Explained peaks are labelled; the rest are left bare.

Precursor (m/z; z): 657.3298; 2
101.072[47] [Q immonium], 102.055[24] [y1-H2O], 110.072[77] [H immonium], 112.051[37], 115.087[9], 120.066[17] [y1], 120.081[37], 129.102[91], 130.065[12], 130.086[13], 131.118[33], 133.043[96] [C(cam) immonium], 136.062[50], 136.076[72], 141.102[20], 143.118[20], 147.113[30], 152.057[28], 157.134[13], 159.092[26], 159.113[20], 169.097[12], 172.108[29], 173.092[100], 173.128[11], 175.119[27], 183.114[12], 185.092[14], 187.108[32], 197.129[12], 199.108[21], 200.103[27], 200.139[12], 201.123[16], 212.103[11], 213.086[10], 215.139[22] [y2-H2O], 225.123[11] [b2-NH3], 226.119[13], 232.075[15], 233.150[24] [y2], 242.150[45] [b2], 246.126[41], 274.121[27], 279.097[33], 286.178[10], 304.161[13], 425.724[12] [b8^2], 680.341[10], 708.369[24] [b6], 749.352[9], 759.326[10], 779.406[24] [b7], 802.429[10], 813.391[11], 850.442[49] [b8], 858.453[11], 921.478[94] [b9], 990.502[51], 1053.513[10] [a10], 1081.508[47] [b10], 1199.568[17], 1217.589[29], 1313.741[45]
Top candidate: LQISHEAAAC(+57.02)IT (confidence 99%)
PTMs: carbamidomethylation on C10
Elemental formula: C55H92N16O19S
Calculated mass: 1312.6445 Da
Error: +0.4 ppm
Backbone bonds with an ion: 7 of 11
Taxon: Mus musculus
Measured neutral mass: 1312.645 Da
Cleavage: one end was not made by the enzyme

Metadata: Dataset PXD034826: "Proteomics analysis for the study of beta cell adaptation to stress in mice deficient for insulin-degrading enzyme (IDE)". The sample was obtained from Mus musculus. Sample details: strain: NOD; material: pancreatic islets. The protease here was trypsin. Spectrometer: timsTOF. Peaks come from MaxQuant's processed lists, in which most multiply charged fragments are given as 1+.